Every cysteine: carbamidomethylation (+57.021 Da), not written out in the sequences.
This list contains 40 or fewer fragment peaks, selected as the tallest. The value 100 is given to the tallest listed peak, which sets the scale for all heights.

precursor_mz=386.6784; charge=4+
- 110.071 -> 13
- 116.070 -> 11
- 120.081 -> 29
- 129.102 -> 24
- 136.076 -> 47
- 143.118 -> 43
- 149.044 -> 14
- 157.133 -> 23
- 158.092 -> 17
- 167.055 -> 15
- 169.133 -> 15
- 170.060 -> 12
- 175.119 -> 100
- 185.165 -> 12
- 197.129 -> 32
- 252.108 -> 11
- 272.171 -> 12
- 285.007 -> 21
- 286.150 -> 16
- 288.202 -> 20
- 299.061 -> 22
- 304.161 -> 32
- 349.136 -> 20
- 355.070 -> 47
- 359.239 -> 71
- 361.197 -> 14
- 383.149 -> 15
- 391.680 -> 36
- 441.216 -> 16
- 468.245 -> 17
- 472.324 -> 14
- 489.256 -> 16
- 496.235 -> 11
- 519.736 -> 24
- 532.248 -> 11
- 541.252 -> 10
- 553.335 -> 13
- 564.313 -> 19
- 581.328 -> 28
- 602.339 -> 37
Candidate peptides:
1. VKEGMNIVEAMER plus a calcium ion in place of two protons (+37.947 Da), site not determined [weak]
Labelled peaks:
175.119: y1
304.161: y2
349.136: b6^2+
519.736: b9^2+
158.092: y1-17
286.150: y2-18

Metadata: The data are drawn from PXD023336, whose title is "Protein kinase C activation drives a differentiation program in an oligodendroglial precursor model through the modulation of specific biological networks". Sample species: Homo sapiens. Recorded for this sample: strain: MO3.13 oligodendroglial cell line; material: cells; treatment: untreated control; medium: DMEM high glucose with 10% FBS. The peptides come from proteins digested with trypsin. Instrument = Q Exactive; fragmentation = HCD.